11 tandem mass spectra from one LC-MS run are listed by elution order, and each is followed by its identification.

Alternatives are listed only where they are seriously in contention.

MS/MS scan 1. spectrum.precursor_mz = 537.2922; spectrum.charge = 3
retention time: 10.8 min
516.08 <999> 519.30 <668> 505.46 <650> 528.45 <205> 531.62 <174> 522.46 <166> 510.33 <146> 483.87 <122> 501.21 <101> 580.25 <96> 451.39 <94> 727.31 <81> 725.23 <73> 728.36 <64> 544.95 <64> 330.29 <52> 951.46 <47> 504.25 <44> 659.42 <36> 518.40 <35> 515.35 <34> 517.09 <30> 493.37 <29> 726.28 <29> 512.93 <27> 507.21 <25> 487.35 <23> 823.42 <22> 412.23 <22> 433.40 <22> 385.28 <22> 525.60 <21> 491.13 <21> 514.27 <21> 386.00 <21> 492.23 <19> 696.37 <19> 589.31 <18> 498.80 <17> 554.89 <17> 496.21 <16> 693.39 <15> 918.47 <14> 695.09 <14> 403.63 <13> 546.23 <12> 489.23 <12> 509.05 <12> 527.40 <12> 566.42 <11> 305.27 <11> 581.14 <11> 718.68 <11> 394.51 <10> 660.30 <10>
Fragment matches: 451.39 -> y1 +K(+304.21), 522.46 -> y2 +A, 659.42 -> y3 +H, 330.29 -> y3^2+, 516.08 -> y6^2+ +NEQ, 823.42 -> b4, 412.23 -> b4^2+, 951.46 -> b5 +Q, 544.95 -> b6^2+ +H, 505.46 -> y2-NH3, 580.25 -> b2 or b7^2+, 531.62 -> precursor-H2O^3+, 660.30 -> y3 M+1
Likeliest peptide: (+304.21)-QM(+15.99)NEQHAK(+304.21), confident
Precursor mass error: +0.5 ppm
Residues whose order the peaks leave open: Q1-M2, N3-E4

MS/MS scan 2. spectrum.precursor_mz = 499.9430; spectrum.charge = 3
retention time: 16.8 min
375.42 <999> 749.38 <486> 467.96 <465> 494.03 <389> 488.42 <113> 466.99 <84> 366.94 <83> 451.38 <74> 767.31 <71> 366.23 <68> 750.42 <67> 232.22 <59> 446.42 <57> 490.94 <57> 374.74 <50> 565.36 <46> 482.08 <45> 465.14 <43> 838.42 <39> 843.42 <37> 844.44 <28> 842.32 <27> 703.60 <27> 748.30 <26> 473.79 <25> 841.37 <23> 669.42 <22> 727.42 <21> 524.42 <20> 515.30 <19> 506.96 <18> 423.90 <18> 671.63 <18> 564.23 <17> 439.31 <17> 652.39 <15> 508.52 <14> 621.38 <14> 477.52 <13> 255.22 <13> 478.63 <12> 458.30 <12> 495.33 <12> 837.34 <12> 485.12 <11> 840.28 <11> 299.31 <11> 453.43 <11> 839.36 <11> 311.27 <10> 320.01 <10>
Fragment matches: 451.38 -> y1 +K(+304.21), 565.36 -> y2 +N, 467.96 -> y6^2+, 466.99 -> b7^2+, 524.42 -> b8^2+ +N, 375.42 -> y4^2+ or b5^2+, 749.38 -> y4 or b5, 494.03 -> precursor-H2O^3+
Likeliest peptide: (+304.21)-GDSGQPSNK(+304.21), confident
Precursor mass error: -0.6 ppm
Residues whose order the peaks leave open: G1-S3, G4-S7

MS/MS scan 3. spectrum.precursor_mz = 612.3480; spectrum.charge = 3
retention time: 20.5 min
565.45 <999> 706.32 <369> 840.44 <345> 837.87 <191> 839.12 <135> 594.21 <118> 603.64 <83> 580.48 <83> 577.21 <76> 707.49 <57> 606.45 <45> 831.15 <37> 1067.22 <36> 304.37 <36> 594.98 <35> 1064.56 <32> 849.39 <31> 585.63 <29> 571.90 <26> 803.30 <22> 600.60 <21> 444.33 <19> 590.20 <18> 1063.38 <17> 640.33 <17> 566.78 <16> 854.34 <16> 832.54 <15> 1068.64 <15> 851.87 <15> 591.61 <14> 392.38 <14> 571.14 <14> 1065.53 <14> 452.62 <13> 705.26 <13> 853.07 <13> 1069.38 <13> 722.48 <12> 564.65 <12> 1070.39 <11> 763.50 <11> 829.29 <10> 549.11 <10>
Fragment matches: 304.37 -> y2^2+ +K(+304.21)R, 565.45 -> y8^2+, 706.32 -> b4, 831.15 -> b11^2+, 707.49 -> b4 M+1
Likeliest peptide: (+304.21)-SAQDGPAPAEK(+304.21)R, fairly confident
Precursor mass error: +1.5 ppm
Residues whose order the peaks leave open: S1-D4, G5-E10

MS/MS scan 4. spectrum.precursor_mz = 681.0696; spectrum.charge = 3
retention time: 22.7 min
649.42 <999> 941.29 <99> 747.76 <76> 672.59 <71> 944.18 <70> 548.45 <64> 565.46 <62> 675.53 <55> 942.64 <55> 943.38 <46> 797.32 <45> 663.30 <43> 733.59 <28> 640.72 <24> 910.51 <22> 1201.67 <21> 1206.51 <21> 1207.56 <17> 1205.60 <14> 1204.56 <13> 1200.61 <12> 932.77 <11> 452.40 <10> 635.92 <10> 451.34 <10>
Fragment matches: 451.34 -> y1 +K(+304.21), 548.45 -> y2 +P, 640.72 -> y6^2+
Likeliest peptide: (+304.21)-QNNTNANK(+304.21)PK(+304.21), fairly confident
Precursor mass error: -1.4 ppm
Residues whose order the peaks leave open: Q1-T4, N5-K8

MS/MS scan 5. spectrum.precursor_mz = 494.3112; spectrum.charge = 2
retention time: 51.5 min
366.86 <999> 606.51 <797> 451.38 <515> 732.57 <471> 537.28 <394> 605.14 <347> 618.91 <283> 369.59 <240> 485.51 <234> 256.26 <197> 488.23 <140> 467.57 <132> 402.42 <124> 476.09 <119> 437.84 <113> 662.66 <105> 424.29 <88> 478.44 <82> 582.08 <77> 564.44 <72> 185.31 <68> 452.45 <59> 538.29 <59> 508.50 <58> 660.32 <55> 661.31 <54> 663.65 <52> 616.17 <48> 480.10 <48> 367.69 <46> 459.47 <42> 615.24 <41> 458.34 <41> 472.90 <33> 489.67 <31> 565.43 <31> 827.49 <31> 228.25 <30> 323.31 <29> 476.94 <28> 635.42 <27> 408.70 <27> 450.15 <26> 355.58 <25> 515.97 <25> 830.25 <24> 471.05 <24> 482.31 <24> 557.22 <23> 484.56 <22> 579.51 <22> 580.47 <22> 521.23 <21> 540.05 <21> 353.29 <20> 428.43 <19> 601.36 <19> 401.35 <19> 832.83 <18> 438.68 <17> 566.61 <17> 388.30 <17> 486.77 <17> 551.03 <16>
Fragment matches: 451.38 -> y1 +K(+304.21), 564.44 -> y2 +L, 635.42 -> y3 +A, 732.57 -> y4 +P, 366.86 -> y4^2+, 402.42 -> y5^2+ +A, 437.84 -> y6^2+ +A, 256.26 -> b3 +(+42.01)-AAA, 353.29 -> b4 +P, 424.29 -> b5 +A, 537.28 -> b6 +L, 228.25 -> a3, 485.51 -> precursor-H2O^2+, 452.45 -> y1 M+1, 538.29 -> b6 M+1, 565.43 -> y2 M+1
Likeliest peptide: (+42.01)-AAAPALK(+304.21), confident
Precursor mass error: -0.7 ppm
Residues whose order the peaks leave open: none

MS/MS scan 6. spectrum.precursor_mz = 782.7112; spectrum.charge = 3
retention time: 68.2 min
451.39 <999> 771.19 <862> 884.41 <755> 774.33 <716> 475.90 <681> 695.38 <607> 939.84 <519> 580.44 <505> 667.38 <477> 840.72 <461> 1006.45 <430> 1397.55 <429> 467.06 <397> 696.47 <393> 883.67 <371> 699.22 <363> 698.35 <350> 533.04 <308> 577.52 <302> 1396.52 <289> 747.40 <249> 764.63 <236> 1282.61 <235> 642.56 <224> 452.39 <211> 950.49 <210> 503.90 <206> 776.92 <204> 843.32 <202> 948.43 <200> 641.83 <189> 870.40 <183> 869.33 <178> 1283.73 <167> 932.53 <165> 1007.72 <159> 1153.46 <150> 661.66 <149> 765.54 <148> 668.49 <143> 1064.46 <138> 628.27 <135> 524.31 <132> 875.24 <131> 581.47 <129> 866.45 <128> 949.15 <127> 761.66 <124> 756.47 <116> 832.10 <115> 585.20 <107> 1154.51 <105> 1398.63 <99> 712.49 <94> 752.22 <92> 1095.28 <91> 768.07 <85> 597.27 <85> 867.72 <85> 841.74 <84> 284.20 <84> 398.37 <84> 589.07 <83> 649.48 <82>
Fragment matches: 451.39 -> y1 +K(+304.21), 580.44 -> y2 +E, 667.38 -> y3 +S, 950.49 -> y6 +PAD, 475.90 -> y6^2+, 1064.46 -> y7 +N, 533.04 -> y7^2+, 597.27 -> y8^2+ +E, 843.32 -> b4, 1006.45 -> b5 +Y, 503.90 -> b5^2+, 1153.46 -> b6 +F, 1282.61 -> b7 +E, 641.83 -> b7^2+, 1396.52 -> b8 +N, 699.22 -> b8^2+, 747.40 -> b9^2+ +P, 840.72 -> b11^2+ +AD, 883.67 -> b12^2+ +S, 948.43 -> b13^2+ +E, 649.48 -> y3-H2O, 932.53 -> y6-H2O, 776.92 -> precursor-H2O^3+, 452.39 -> y1 M+1, 581.47 -> y2 M+1, 668.49 -> y3 M+1, 1154.51 -> b6 M+1, 1283.73 -> b7 M+1
Likeliest peptide: (+304.21)-SQC(+57.02)YYFENPADSEK(+304.21), confident
Precursor mass error: -0.6 ppm
Residues whose order the peaks leave open: S1-Y4, A10-D11

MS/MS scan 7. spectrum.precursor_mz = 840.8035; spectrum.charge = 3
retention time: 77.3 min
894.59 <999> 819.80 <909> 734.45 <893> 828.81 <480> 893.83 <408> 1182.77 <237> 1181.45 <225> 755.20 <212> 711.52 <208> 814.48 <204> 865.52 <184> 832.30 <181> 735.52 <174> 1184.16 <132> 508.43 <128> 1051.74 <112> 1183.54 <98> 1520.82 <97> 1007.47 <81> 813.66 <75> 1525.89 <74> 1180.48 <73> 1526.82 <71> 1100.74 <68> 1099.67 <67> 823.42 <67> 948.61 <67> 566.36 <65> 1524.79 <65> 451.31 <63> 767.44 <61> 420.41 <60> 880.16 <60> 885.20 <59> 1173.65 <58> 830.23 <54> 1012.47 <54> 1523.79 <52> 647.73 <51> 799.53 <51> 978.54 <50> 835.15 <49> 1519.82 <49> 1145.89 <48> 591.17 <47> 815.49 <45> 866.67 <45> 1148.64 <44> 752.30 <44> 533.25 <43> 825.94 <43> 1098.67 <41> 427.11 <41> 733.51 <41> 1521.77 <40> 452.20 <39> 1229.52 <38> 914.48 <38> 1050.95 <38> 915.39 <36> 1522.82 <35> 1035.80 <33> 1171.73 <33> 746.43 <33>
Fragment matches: 451.31 -> y1 +K(+304.21), 508.43 -> y2 +G, 734.45 -> y4 +PE, 865.52 -> y5 +M, 1099.67 -> y7 +SF, 420.41 -> b1 +(+304.21)-D, 711.52 -> b8^2+, 755.20 -> b9^2+ +S, 828.81 -> b10^2+ +F, 893.83 -> b11^2+ +M, 1007.47 -> b13^2+ +PE, 1035.80 -> b14^2+ +G, 735.52 -> y4 M+1, 866.67 -> y5 M+1
Likeliest peptide: (+304.21)-DK(+304.21)PGSSLQSFMPEGK(+304.21), confident
Precursor mass error: +0.4 ppm
Residues whose order the peaks leave open: K2-Q8, P12-E13

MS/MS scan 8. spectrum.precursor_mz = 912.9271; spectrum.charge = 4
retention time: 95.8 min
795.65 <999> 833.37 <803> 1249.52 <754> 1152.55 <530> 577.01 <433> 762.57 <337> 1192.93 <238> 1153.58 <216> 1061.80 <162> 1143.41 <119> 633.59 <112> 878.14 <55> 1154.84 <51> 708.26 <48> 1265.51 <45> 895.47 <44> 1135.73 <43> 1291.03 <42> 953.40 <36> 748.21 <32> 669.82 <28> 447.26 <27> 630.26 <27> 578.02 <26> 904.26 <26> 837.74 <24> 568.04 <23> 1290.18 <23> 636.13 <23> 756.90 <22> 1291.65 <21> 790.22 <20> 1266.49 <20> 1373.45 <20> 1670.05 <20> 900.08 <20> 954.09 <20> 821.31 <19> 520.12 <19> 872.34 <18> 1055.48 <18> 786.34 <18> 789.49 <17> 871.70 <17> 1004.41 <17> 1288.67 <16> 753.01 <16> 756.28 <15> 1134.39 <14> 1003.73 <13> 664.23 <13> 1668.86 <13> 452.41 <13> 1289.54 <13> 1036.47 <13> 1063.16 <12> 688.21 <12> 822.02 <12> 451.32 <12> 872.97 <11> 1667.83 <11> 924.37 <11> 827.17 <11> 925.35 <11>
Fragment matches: 447.26 -> y4, 895.47 -> y8, 1152.55 -> y10 +PC(+57.02), 577.01 -> y10^2+, 1265.51 -> y11 +I, 756.90 -> b11^2+, 953.40 -> b14^2+ +ETY, 1061.80 -> b16^2+ +TD, 1143.41 -> b17^2+ +Y, 1192.93 -> b18^2+ +V, 1249.52 -> b19^2+ +I, 633.59 -> y11^2+ or y6, 1153.58 -> y10 M+1, 1266.49 -> y11 M+1
Likeliest peptide: (+304.21)-GM(+15.99)QELGVHPDQETYTDYVIPC(+57.02)FDSVNSAR, confident
Precursor mass error: -1.1 ppm
Residues whose order the peaks leave open: G1-Q11, E12-Y14, T15-D16, P20-C21, F22-V25, N26-R29

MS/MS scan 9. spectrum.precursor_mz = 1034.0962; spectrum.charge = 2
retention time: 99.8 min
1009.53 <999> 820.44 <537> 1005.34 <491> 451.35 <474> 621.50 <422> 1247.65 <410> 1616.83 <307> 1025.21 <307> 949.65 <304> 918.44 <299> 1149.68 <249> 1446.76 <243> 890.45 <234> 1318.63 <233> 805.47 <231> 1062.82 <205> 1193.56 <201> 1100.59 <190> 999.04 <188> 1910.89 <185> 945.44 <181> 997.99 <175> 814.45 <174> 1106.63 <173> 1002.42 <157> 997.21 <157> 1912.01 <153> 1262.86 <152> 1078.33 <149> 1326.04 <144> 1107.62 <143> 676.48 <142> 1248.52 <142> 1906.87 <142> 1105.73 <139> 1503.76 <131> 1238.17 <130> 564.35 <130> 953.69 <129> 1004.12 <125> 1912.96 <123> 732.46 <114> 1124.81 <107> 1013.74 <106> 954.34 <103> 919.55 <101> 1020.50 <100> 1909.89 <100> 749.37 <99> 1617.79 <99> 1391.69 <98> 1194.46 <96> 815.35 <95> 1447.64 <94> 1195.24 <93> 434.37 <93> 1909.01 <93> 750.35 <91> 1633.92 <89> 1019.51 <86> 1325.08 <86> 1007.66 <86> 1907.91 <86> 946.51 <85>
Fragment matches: 451.35 -> y1 +K(+304.21), 564.35 -> y2 +I, 621.50 -> y3 +G, 749.37 -> y4 +Q, 820.44 -> y5 +A, 949.65 -> y6 +E, 1062.82 -> y7 +L, 1149.68 -> y8 +S, 1262.86 -> y9 +L, 1391.69 -> y10 +E, 1633.92 -> y12 +LE, 676.48 -> b3 +(+304.21)-ELE, 805.47 -> b4 +E, 918.44 -> b5 +L, 1005.34 -> b6 +S, 1247.65 -> b8 +LE, 1318.63 -> b9 +A, 1446.76 -> b10 +Q, 1503.76 -> b11 +G, 1616.83 -> b12 +I, 732.46 -> y4-NH3, 1100.59 -> b7-H2O, 890.45 -> a5, 434.37 -> b1 or y1-NH3, 1025.21 -> precursor-H2O^2+, 919.55 -> b5 M+1, 1248.52 -> b8 M+1, 1447.64 -> b10 M+1, 1617.79 -> b12 M+1
Likeliest peptide: (+304.21)-ELEELSLEAQGIK(+304.21), confident
Precursor mass error: +1.1 ppm
Residues whose order the peaks leave open: L2-E3

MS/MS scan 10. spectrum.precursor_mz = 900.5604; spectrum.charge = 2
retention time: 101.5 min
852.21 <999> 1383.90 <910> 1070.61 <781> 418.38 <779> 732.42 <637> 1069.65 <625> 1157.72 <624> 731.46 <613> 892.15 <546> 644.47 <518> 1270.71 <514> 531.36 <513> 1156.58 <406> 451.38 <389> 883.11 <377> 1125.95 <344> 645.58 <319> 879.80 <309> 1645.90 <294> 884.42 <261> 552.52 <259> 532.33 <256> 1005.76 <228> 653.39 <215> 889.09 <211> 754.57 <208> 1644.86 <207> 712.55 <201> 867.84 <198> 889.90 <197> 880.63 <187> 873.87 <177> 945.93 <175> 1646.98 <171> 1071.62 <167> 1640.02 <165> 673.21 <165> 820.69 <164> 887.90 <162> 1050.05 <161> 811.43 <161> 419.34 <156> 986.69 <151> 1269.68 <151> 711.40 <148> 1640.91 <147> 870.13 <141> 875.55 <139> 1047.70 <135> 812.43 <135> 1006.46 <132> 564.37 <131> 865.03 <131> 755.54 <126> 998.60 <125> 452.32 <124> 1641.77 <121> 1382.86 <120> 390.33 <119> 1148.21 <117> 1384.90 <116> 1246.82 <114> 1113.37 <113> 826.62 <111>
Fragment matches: 451.38 -> y1 +K(+304.21), 552.52 -> y2 +T, 653.39 -> y3 +T, 754.57 -> y4 +T, 1069.65 -> y7 +PFA, 1156.58 -> y8 +S, 1269.68 -> y9 +L, 1382.86 -> y10 +I, 418.38 -> b1 +(+304.21)-I, 531.36 -> b2 +I, 644.47 -> b3 +L, 731.46 -> b4 +S, 390.33 -> a1, 419.34 -> b1 M+1, 452.32 -> y1 M+1, 755.54 -> y4 M+1
Likeliest peptide: (+304.21)-IILSPFATTTK(+304.21), confident
Precursor mass error: +0.5 ppm
Residues whose order the peaks leave open: P5-A7

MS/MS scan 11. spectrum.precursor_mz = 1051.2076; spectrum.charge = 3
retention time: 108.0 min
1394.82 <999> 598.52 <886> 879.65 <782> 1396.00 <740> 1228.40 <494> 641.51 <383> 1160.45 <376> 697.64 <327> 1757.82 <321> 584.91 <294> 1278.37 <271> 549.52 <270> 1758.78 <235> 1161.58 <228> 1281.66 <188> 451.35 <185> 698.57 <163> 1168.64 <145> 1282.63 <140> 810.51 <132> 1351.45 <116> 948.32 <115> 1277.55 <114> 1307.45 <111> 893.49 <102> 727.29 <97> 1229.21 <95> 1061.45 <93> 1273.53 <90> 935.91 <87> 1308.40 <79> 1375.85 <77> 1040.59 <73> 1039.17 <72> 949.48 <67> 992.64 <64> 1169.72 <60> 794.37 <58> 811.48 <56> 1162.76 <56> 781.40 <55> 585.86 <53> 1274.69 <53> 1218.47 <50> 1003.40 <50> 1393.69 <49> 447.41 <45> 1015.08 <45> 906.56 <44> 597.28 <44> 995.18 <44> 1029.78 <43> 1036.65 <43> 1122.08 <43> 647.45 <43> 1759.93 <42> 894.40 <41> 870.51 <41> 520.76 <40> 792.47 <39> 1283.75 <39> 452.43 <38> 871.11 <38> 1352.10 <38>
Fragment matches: 451.35 -> y1 +K(+304.21), 598.52 -> y2 +F, 810.51 -> y4 +LV, 1757.82 -> y12, 879.65 -> y12^2+, 935.91 -> y13^2+ +L, 992.64 -> y14^2+ +L, 647.45 -> b4, 794.37 -> b5 +M(+15.99), 893.49 -> b6 +V, 1040.59 -> b7 +F, 549.52 -> b8^2+ +G, 1168.64 -> b9 +A, 584.91 -> b9^2+, 641.51 -> b10^2+ +L, 1394.82 -> b11 +L, 1228.40 -> b20^2+, 1277.55 -> b21^2+ +V, 1351.45 -> b22^2+ +F, 792.47 -> y4-H2O, 870.51 -> y12-H2O^2+, 697.64 -> y3 or b11^2+, 1281.66 -> b10 or y20^2+, 452.43 -> y1 M+1, 811.48 -> y4 M+1, 894.40 -> b6 M+1, 1169.72 -> b9 M+1, 1396.00 -> b11 M+1, 1758.78 -> y12 M+1
Likeliest peptide: (+304.21)-VADGM(+15.99)VFGALLPC(+57.02)EEC(+57.02)SGQLVFK(+304.21), confident
Precursor mass error: -1.2 ppm
Residues whose order the peaks leave open: V1-G4, P12-Q19

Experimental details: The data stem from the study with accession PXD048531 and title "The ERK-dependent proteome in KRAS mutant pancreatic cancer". The sample originates from Homo sapiens. Experimental condition: material: cultured cells; health: pancreatic ductal adenocarcinoma (KRAS mutant); extract: total peptides (global proteome); multiplexed conditions: SCH772984 1 uM vs vehicle (DMSO), 1 h and 24 h; fraction: 15. The protease used was trypsin. Acquisition details: instrument Orbitrap Fusion Lumos, fragmentation CID. Low-resolution MS/MS; allow 0.5 m/z on fragment masses.